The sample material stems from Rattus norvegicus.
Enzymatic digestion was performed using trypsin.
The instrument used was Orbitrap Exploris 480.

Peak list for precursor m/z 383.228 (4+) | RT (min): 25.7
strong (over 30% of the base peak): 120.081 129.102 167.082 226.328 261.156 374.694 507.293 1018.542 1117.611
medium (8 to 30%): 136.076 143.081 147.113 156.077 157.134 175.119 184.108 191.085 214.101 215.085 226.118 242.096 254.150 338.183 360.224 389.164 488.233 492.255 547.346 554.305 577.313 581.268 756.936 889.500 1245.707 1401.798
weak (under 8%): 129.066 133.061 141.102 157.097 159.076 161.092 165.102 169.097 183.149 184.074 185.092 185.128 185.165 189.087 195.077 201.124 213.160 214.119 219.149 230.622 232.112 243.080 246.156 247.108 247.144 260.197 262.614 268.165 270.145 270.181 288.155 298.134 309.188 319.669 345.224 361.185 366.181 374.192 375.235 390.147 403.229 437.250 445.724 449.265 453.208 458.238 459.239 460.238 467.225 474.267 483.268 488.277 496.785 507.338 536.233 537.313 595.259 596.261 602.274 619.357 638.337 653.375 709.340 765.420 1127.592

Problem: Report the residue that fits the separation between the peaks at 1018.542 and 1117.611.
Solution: The residue matching the gap of 99.069 is valine (V), residue mass 99.068.

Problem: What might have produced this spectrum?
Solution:
#1 KGVKVENRPFLSR, 99%

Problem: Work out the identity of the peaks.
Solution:
- imm F, 120.081
- b2-17, 169.097
- y1, 175.119
- b3-17, 268.165
- y3, 375.235
- y5, 619.357
- y7, 889.500
- y8, 1018.542
- y9, 1117.611
- y10, 1245.707
- y12, 1401.798